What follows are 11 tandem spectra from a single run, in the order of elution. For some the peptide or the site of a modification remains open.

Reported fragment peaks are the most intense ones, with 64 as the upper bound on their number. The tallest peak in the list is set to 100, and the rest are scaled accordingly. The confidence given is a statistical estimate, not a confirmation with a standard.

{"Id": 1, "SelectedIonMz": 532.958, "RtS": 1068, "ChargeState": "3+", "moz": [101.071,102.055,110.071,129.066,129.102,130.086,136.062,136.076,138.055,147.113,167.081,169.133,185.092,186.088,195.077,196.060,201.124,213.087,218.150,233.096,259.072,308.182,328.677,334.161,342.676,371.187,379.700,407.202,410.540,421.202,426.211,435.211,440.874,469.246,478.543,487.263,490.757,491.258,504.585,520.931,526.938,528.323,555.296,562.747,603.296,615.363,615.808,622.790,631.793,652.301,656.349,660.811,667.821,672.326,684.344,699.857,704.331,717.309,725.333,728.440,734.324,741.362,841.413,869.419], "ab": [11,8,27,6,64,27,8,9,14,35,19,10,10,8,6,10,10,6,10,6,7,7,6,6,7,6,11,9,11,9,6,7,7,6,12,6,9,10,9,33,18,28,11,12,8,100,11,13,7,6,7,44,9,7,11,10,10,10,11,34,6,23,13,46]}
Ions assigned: 101.071 is imm. Q, 102.055 is imm. E, 129.066 is int. GA, 129.102 is a2, 130.086 is y1-NH3, 147.113 is y1, 186.088 is int. GQ, 201.124 is int. IS, 308.182 is y6²⁺, 334.161 is b6-NH3²⁺, 342.676 is b6²⁺, 371.187 is b7²⁺, 426.211 is b8-H2O²⁺, 435.211 is b8²⁺, 528.323 is y5, 555.296 is b5, 615.363 is y6, 656.349 is a6, 684.344 is b6, 728.440 is y7, 741.362 is b7, 869.419 is b8
What it could be:
  GVRNQEGQISGARPK [99%]
Calculated monoisotopic mass: 1595.8492 Da
Matched intensity: 50%
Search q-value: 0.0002
Species: Homo sapiens

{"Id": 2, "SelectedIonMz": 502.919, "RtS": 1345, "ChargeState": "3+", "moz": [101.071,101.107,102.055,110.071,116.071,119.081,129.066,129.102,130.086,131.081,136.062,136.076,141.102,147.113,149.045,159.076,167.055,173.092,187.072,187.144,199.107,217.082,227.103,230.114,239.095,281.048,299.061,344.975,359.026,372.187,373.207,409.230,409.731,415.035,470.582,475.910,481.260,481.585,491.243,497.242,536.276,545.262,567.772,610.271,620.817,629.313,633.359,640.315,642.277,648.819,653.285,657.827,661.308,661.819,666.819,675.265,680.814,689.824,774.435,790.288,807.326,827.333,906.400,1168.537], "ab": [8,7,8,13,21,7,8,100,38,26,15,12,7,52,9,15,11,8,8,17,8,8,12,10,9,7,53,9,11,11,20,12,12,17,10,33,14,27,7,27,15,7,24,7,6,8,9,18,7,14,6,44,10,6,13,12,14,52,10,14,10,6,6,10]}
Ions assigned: 101.107 is a1, 102.055 is imm. E, 129.102 is y1-H2O, 130.086 is y1-NH3, 147.113 is y1, 372.187 is b4, 373.207 is y3, 481.585 is precursor-CH4SO³⁺, 497.242 is precursor-NH3³⁺, 567.772 is b11²⁺, 629.313 is y12-CH4SO²⁺, 657.827 is y13-CH4SO²⁺, 661.308 is y12²⁺, 680.814 is b13²⁺, 689.824 is y13²⁺
What it could be:
  KGADGVMRTM(ox)APEK [45%]
  KGADGVM(ox)RTMAPEK [40%]
Localization is not certain.
Species: Homo sapiens

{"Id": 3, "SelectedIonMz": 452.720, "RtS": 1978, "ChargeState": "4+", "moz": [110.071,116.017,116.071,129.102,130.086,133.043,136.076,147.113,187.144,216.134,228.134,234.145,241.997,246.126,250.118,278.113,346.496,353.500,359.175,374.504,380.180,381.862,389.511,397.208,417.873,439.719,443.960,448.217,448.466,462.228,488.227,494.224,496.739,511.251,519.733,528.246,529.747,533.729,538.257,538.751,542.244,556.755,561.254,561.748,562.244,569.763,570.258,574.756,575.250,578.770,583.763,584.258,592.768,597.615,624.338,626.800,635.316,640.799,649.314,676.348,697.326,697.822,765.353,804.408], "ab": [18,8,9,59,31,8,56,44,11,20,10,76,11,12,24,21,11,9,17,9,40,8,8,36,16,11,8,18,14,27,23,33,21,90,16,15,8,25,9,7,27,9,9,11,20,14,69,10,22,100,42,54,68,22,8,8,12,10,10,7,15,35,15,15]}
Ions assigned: 129.102 is y1-H2O, 130.086 is y1-NH3, 133.043 is imm. C(cam), 136.076 is imm. Y, 147.113 is y1, 216.134 is y2-H2O, 228.134 is int. IN, 234.145 is y2, 250.118 is int. NY-CO, 278.113 is int. NY, 380.180 is y3-NH3, 397.208 is y3, 448.217 is precursor-H2O⁴⁺, 448.466 is precursor-NH3⁴⁺, 462.228 is b7²⁺, 494.224 is y4-NH3, 511.251 is y4, 528.246 is y9-H2O²⁺, 533.729 is b8-NH3²⁺, 542.244 is b8²⁺, 561.254 is b4-H2O, 562.244 is b4-NH3, 583.763 is b9-H2O²⁺, 584.258 is b9-NH3²⁺, 592.768 is b9²⁺, 624.338 is y5, 640.799 is b10-NH3²⁺, 649.314 is b10²⁺, 697.326 is b11-H2O²⁺, 697.822 is b11-NH3²⁺
What it could be:
  QYMRRSTC(cam)TINYSK [99%]
Calculated monoisotopic mass: 1806.8505 Da
Matched intensity: 63%
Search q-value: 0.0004
Species: Homo sapiens

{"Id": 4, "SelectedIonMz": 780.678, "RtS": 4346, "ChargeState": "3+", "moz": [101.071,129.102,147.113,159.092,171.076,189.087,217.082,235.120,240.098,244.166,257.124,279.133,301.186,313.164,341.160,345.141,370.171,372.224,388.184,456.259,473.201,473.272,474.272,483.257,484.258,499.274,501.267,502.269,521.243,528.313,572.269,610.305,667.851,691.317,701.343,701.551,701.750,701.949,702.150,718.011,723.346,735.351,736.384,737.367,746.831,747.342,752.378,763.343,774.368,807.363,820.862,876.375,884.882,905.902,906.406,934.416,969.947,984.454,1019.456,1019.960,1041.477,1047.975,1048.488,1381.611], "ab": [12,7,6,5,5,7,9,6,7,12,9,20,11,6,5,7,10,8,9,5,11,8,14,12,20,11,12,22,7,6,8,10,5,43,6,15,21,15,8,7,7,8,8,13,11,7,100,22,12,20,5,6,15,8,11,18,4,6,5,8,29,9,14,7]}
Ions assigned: 101.071 is imm. Q, 129.102 is y1-H2O, 147.113 is y1, 159.092 is y3-H2O²⁺, 189.087 is a2, 217.082 is b2, 341.160 is int. PGW, 345.141 is b3, 473.201 is b4, 521.243 is y9²⁺, 572.269 is b5, 691.317 is y12²⁺, 746.831 is y13-H2O²⁺, 807.363 is y7, 876.375 is y15-NH3²⁺, 884.882 is y15²⁺, 934.416 is y16²⁺, 1041.477 is y9, 1381.611 is y12
What it could be:
  SEQQVEEEPGWPHPQSC(cam)STK [90%]
Calculated monoisotopic mass: 2339.0124 Da
Matched intensity: 30%
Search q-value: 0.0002
Species: Homo sapiens

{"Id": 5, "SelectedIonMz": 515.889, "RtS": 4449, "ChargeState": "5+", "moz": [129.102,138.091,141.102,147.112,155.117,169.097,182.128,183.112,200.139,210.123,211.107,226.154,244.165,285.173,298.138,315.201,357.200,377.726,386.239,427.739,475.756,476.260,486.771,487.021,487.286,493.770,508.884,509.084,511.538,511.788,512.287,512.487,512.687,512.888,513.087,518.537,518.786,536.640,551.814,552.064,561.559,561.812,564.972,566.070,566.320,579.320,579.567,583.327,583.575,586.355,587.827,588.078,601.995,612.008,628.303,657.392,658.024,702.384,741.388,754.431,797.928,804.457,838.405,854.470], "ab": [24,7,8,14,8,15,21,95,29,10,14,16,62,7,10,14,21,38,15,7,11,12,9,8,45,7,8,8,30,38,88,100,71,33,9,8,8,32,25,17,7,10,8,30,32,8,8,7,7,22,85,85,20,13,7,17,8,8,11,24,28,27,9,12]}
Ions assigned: 129.102 is y1-H2O, 147.112 is y1, 200.139 is a2, 210.123 is b2-H2O, 211.107 is b2-NH3, 226.154 is y2-H2O, 244.165 is y2, 298.138 is b3-NH3, 315.201 is y3, 377.726 is y8²⁺, 386.239 is y4, 475.756 is b9-H2O²⁺, 476.260 is b9-H2O²⁺ 13C, 487.286 is y5, 512.287 is precursor-H2O⁵⁺, 512.487 is precursor-NH3⁵⁺, 512.687 is precursor-NH3⁵⁺ 13C, 512.888 is precursor-NH3⁵⁺ 13C2, 513.087 is precursor-NH3⁵⁺ 13C3, 536.640 is y15³⁺, 561.812 is y11-H2O²⁺, 586.355 is y6, 657.392 is y7, 754.431 is y21³⁺, 804.457 is y15²⁺, 838.405 is b8-NH3
What it could be:
  QVSGPERTIPITREEKPAVTAAPK [90%]
Calculated monoisotopic mass: 2574.4129 Da
Matched intensity: 51%
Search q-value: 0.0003
Species: Homo sapiens

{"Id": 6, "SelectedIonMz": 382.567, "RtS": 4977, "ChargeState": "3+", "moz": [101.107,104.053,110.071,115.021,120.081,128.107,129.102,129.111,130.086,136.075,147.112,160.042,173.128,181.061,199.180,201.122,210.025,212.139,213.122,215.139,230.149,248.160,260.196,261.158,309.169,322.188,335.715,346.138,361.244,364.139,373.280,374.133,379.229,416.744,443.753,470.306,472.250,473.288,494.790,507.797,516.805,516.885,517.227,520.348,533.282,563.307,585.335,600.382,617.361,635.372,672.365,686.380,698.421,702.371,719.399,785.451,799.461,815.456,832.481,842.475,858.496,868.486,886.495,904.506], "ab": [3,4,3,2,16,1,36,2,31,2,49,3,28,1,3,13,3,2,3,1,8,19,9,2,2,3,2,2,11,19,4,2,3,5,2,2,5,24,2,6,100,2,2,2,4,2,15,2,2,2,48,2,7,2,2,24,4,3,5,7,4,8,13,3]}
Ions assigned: 101.107 is imm. K, 129.102 is y1-H2O, 130.086 is y1-NH3, 147.112 is y1, 173.128 is a2, 201.122 is b2, 215.139 is int. IT, 230.149 is y2-H2O, 248.160 is y2, 335.715 is b6²⁺, 361.244 is y3, 416.744 is y7²⁺, 470.306 is int. SLLR, 472.250 is int. LRSD, 473.288 is y8²⁺, 507.797 is y9-H2O²⁺, 516.805 is y9²⁺, 563.307 is y5, 702.371 is y6-NH3, 719.399 is y6, 785.451 is b7, 815.456 is y7-NH3, 832.481 is y7
What it could be:
  ISLLRSDITK [99%]
Calculated monoisotopic mass: 1144.6816 Da
Matched intensity: 63%
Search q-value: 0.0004
Species: Homo sapiens

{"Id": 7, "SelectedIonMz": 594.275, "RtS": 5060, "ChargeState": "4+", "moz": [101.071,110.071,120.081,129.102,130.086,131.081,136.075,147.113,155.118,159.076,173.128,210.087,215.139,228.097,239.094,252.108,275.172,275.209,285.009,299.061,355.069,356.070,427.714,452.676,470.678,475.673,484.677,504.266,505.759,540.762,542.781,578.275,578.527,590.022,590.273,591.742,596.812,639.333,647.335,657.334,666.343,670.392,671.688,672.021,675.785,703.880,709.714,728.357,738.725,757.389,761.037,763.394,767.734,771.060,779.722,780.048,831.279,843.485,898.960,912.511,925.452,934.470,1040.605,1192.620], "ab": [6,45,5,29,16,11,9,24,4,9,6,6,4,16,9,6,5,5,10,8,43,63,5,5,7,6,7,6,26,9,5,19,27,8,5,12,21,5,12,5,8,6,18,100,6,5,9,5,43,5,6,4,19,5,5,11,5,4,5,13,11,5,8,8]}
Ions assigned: 110.071 is imm. H, 129.102 is y1-H2O, 130.086 is y1-NH3, 136.075 is imm. Y, 147.113 is y1, 252.108 is b2, 475.673 is b8-H2O²⁺, 484.677 is b8²⁺, 578.275 is precursor-CH4SO⁴⁺, 578.527 is precursor-CH4SO⁴⁺ 13C, 590.022 is precursor-NH3⁴⁺, 590.273 is precursor-NH3⁴⁺ 13C, 591.742 is b10²⁺, 596.812 is y10²⁺, 647.335 is y11²⁺, 675.785 is b12²⁺, 703.880 is y12²⁺, 763.394 is y13-H2O²⁺, 831.279 is b7, 925.452 is y7, 1192.620 is y10
What it could be:
  HNNC(cam)M(ox)ASHLTPAVYARLC(cam)DK [90%]
Calculated monoisotopic mass: 2373.0776 Da
Matched intensity: 34%
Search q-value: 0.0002
Species: Homo sapiens

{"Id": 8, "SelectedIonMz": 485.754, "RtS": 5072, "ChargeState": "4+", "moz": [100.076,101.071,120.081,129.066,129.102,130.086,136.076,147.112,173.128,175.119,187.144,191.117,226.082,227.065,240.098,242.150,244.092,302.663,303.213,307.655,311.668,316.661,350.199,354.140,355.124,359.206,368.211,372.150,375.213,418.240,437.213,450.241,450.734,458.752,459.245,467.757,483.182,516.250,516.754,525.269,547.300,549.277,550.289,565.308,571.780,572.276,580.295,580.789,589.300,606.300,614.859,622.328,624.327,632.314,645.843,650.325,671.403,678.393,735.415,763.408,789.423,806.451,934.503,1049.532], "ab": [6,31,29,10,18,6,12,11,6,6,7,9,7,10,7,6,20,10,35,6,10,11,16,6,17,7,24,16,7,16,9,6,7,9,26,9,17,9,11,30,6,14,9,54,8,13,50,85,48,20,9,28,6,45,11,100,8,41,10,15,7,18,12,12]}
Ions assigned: 101.071 is imm. Q, 120.081 is imm. F, 129.102 is y1-H2O, 130.086 is y1-NH3, 147.112 is y1, 191.117 is a2, 242.150 is int. IQ, 244.092 is int. QD, 303.213 is y2, 316.661 is b6-H2O²⁺, 372.150 is int. QDQ, 375.213 is b3, 418.240 is y3, 458.752 is y7-H2O²⁺, 459.245 is y7-NH3²⁺, 467.757 is y7²⁺, 516.754 is y8-NH3²⁺, 525.269 is y8²⁺, 547.300 is y4-H2O, 549.277 is b5, 565.308 is y4, 580.295 is y9-H2O²⁺, 580.789 is y9-NH3²⁺, 589.300 is y9²⁺, 622.328 is a6, 632.314 is b6-H2O, 645.843 is y10²⁺, 650.325 is b6, 678.393 is y5, 735.415 is a7, 763.408 is b7, 789.423 is y6-NH3, 806.451 is y6, 934.503 is y7, 1049.532 is y8
What it could be:
  AFRSSTIQDQQLFDRK [99%]
Calculated monoisotopic mass: 1938.9912 Da
Matched intensity: 75%
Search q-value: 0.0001
Species: Homo sapiens

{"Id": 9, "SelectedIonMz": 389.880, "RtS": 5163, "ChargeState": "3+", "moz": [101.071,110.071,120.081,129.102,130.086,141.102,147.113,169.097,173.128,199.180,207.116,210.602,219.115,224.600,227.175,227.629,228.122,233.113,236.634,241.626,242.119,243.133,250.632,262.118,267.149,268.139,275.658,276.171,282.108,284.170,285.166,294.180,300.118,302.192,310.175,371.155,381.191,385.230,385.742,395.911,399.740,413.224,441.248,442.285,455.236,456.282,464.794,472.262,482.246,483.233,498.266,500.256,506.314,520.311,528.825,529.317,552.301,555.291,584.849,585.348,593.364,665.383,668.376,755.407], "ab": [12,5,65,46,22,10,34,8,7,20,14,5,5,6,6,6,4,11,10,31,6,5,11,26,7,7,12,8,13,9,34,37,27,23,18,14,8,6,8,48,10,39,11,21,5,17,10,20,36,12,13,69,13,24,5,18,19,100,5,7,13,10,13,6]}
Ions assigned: 101.071 is imm. Q, 120.081 is imm. F, 129.102 is y1-H2O, 130.086 is y1-NH3, 147.113 is y1, 207.116 is b3²⁺, 241.626 is b4-H2O²⁺, 242.119 is b4-NH3²⁺, 250.632 is b4²⁺, 262.118 is int. GGF, 268.139 is b2-NH3, 276.171 is y2-H2O, 285.166 is b2, 294.180 is y2, 385.230 is a3, 413.224 is b3, 441.248 is y3, 472.262 is a4, 482.246 is b4-H2O, 483.233 is b4-NH3, 498.266 is y4, 500.256 is b4, 555.291 is y5, 668.376 is y6, 755.407 is y7
What it could be:
  RQQSLGGFFK [99%]
Calculated monoisotopic mass: 1166.6196 Da
Matched intensity: 59%
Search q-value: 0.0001
Species: Homo sapiens

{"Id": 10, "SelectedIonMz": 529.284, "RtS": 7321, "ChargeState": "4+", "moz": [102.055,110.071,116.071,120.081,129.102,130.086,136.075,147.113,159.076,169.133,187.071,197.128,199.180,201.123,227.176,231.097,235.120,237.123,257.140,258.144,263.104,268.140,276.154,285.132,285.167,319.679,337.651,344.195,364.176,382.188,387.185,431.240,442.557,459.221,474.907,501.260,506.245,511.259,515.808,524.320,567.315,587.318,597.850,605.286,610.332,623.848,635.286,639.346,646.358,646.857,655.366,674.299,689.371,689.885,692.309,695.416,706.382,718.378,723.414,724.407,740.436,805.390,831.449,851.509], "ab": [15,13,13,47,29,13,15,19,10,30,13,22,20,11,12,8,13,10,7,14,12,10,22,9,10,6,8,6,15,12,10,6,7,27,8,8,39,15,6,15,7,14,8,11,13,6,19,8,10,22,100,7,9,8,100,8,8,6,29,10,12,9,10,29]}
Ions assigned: 102.055 is imm. E, 120.081 is imm. F, 129.102 is y1-H2O, 130.086 is y1-NH3, 147.113 is y1, 159.076 is int. GE-CO, 169.133 is int. PV-CO, 187.071 is int. GE, 197.128 is int. PV, 231.097 is int. ET, 258.144 is y2-H2O, 263.104 is int. FD, 268.140 is b2-NH3, 276.154 is y2, 285.167 is b2, 337.651 is y6-H2O²⁺, 344.195 is int. PVF, 387.185 is y3-H2O, 459.221 is int. PVFD, 506.245 is y4, 511.259 is b4, 515.808 is b9-NH3²⁺, 524.320 is b9²⁺, 597.850 is b10²⁺, 610.332 is b5, 635.286 is y5, 646.358 is b11-H2O²⁺, 646.857 is b11-NH3²⁺, 655.366 is b11²⁺, 674.299 is y6-H2O, 692.309 is y6, 695.416 is a6, 706.382 is b6-NH3, 723.414 is b6, 805.390 is y7, 851.509 is b7
What it could be:
  QRPEVIKPVFDLGETEEK [99%]
Calculated monoisotopic mass: 2113.1055 Da
Matched intensity: 73%
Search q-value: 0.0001
Species: Homo sapiens

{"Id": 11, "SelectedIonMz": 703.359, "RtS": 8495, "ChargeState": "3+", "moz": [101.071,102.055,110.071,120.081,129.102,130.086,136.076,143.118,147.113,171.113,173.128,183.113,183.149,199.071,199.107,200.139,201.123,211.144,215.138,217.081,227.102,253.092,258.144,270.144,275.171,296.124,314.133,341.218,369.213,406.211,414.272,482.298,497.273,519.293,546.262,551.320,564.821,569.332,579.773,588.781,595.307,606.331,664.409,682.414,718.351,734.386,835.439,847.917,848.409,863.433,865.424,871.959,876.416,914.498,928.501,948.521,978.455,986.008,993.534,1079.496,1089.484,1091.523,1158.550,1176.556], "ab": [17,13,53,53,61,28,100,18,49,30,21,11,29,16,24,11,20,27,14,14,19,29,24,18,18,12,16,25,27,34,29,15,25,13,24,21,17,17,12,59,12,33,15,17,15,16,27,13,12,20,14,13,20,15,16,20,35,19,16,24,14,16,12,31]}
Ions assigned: 101.071 is imm. Q, 102.055 is imm. E, 129.102 is y1-H2O, 130.086 is y1-NH3, 136.076 is imm. Y, 143.118 is int. AV-CO, 147.113 is y1, 171.113 is int. AV, 173.128 is int. SL-CO, 183.113 is int. SL-H2O, 183.149 is a2, 199.071 is int. TD-H2O, 199.107 is int. PT, 201.123 is int. SL, 211.144 is b2, 217.081 is int. TD, 258.144 is y2-NH3, 270.144 is int. PTA, 275.171 is y2, 296.124 is int. PTD-H2O, 314.133 is int. PTD, 369.213 is int. PTAV, 406.211 is y3, 482.298 is b5, 519.293 is y4, 551.320 is b6-H2O, 569.332 is b6, 579.773 is y10-H2O²⁺, 588.781 is y10²⁺, 606.331 is y5, 664.409 is b7-H2O, 682.414 is b7, 734.386 is y6, 863.433 is y7, 914.498 is b9-H2O, 978.455 is y8, 1079.496 is y9, 1158.550 is y10-H2O, 1176.556 is y10
What it could be:
  LPTAVSLYSPTDEQSIMQK [99%]
Calculated monoisotopic mass: 2107.0507 Da
Matched intensity: 65%
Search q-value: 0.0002
Species: Homo sapiens

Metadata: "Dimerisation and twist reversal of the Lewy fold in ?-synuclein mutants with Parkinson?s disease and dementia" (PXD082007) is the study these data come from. The sample was sourced from Homo sapiens. Cleaved with trypsin. The method of fragmentation was HCD.